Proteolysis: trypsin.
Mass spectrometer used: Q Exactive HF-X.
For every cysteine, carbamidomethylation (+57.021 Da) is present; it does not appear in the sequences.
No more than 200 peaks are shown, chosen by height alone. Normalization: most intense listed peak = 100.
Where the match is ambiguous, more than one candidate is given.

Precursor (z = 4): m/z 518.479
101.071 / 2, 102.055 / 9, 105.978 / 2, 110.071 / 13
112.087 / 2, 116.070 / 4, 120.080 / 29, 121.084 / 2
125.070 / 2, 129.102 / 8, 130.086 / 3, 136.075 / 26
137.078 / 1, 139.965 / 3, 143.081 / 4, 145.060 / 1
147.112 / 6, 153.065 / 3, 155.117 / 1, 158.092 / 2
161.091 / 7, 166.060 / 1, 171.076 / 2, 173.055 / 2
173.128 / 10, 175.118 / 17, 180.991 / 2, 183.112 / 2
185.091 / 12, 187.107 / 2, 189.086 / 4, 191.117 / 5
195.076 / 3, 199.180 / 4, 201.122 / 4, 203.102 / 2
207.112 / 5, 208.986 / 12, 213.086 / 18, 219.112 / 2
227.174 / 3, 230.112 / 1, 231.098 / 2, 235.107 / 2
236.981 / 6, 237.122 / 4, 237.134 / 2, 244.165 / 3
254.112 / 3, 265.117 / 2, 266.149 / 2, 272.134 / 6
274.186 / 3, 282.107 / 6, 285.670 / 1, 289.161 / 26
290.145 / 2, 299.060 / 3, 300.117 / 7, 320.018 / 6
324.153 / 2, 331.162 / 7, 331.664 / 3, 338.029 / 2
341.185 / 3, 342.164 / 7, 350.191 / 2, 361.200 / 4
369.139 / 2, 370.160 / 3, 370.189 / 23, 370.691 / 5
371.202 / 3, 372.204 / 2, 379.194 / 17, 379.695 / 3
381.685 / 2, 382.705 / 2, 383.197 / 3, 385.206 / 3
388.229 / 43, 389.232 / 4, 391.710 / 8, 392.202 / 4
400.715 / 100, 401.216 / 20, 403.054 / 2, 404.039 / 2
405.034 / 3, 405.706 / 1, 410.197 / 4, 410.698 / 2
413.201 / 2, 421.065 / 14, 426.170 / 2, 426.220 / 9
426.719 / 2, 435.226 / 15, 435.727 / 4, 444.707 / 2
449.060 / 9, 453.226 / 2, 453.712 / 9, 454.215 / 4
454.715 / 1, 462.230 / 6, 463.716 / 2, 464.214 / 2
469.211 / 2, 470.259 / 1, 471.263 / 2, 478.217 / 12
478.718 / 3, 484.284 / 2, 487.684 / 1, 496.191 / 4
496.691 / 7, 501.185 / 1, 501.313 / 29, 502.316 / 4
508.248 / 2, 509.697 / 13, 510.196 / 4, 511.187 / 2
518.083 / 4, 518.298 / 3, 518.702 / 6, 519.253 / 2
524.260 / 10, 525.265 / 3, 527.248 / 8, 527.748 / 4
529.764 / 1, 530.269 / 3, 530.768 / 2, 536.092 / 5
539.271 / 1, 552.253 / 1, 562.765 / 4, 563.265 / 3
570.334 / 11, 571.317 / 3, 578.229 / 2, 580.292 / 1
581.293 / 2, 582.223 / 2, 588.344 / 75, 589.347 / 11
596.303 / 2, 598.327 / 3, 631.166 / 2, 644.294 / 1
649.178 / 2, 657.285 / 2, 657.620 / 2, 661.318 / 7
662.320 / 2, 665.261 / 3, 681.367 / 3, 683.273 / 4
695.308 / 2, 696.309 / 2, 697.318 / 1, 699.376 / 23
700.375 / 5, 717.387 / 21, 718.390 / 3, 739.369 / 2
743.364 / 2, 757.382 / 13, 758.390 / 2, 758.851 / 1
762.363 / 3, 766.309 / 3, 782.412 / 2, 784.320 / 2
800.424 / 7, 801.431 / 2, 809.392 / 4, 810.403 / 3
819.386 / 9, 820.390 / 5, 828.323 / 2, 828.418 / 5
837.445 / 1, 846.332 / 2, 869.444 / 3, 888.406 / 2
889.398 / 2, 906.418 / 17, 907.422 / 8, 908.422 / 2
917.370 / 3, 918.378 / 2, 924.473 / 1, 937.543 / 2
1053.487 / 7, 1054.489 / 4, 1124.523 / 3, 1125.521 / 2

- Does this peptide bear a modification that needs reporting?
  Modifications to report: none.

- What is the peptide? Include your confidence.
  TSDNHGATYAFSGTHYWR
Assignment confidence: near certain

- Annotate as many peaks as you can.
  y1 (175.12); y2 (361.20); y3 (524.26); y4 (661.32); y4++ (331.16); y5 (762.36); y5++ (381.69); y6 (819.39); y6++ (410.20); y7 (906.42); y7++ (453.71); y8 (1053.49); y8++ (527.25); y9 (1124.52); y9++ (562.77); y10++ (644.29); y13++ (758.85); y17+++ (657.29); b2 (189.09); b7 (683.27); b8 (784.32); y1-NH3 (158.09); y7-H2O (888.41); y7-NH3 (889.40); y7-H2O++ (444.71); b2-H2O (171.08); b7-H2O (665.26); b8-H2O (766.31); a2 (161.09); int. GAT (230.11); H immonium (110.07); R-NH3 immonium (112.09); F immonium (120.08); Y immonium (136.08); F immonium M+1 (121.08); Y immonium M+1 (137.08); y4++ M+1 (331.66); y6++ M+1 (410.70); y7++ M+1 (454.22); y7++ M+2 (454.72); y3 M+1 (525.27); y8++ M+1 (527.75); y9++ M+1 (563.27); y17+++ M+1 (657.62); y4 M+1 (662.32); y6 M+1 (820.39); y7 M+1 (907.42); y7 M+2 (908.42); y8 M+1 (1054.49); y9 M+1 (1125.52)

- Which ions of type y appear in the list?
  y1, y2, y3, y4, y5, y6, y7, y8, y9, y10, y13 and y17.